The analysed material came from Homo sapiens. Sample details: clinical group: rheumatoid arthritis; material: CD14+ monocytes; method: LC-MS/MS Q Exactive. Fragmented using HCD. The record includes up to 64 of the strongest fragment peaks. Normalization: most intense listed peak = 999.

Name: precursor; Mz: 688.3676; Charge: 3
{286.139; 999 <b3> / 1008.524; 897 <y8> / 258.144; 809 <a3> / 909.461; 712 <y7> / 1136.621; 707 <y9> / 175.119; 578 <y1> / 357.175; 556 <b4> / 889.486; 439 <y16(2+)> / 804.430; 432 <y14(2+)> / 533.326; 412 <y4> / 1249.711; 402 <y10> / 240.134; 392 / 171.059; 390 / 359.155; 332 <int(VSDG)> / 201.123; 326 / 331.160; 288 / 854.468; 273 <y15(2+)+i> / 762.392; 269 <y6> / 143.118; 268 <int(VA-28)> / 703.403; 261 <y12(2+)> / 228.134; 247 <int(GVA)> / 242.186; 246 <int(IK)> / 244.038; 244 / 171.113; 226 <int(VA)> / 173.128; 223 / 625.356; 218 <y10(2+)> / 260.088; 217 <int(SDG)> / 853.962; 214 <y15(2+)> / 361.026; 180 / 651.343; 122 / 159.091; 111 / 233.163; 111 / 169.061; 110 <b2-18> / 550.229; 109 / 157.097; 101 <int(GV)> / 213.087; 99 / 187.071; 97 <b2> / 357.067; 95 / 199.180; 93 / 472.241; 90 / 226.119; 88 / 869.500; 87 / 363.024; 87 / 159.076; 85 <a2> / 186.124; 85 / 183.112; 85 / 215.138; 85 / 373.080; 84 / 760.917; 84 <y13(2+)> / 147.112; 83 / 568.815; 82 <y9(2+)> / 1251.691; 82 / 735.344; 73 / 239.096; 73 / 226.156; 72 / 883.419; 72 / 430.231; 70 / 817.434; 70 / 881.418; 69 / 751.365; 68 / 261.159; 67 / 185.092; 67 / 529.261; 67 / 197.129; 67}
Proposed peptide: [Acetyl]-SGVAVSDGVIKVFNDMKVR (prob. 99%)
Modified residues: acetylation on the N-terminus
Chemical formula: C90H151N25O28S
Calculated monoisotopic mass: 2062.0881 Da
Matched intensity: 70%
Bond coverage: 13 of 18
From protein: Cofilin-1 (CFL1, P23528)
Taxon: Homo sapiens
Stretches of unproven order: S1-G2, G8-V9, N14-D15, M16-V18